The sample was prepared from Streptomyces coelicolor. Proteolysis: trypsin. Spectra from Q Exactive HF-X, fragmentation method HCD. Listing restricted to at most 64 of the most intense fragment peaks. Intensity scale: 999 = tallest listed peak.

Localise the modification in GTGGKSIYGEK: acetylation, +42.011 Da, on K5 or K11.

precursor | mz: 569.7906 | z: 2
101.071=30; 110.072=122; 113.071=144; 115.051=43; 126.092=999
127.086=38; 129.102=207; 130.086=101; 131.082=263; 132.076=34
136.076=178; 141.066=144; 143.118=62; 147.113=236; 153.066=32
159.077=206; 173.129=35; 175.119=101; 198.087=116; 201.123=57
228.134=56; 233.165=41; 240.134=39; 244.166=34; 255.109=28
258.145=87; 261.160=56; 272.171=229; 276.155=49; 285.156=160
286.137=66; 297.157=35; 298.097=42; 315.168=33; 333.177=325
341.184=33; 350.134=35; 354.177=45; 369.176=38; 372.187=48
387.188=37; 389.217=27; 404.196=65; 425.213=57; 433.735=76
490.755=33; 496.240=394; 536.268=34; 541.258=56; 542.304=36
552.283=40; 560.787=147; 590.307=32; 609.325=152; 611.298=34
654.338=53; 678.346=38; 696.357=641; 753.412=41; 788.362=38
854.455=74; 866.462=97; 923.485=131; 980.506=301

A fit to y3 at 333.177, y4 at 496.240 and y6 at 696.357 is obtained with K5 and not with K11. The modification is on K5: GTGGK[+42.0106]SIYGEK.

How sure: 99%
Peak annotations: GG internal 115.051, K(ac)-NH3 immonium 126.092, y1-H2O 129.102, y1-NH3 130.086, a2 131.082, Y immonium 136.076, b2-H2O 141.066, K(ac) immonium 143.118, y1 147.113, b2 159.077, SI-CO internal 173.129, b3-H2O 198.087, SI internal 201.123, GK[+42.0106] internal 228.134, b4-H2O 255.109, y2-H2O 258.145, y2 276.155, GGK[+42.0106] internal 285.156, y3-H2O 315.168, y3 333.177, YGE internal 350.134, GGK[+42.0106]S internal 372.187, b5-H2O 425.213, y7++ 433.735, y9++ 490.755, y4 496.240, prec-H2O++ 560.787, y5 609.325, y6-H2O 678.346, y6 696.357, y7 866.462, y8 923.485, y9 980.506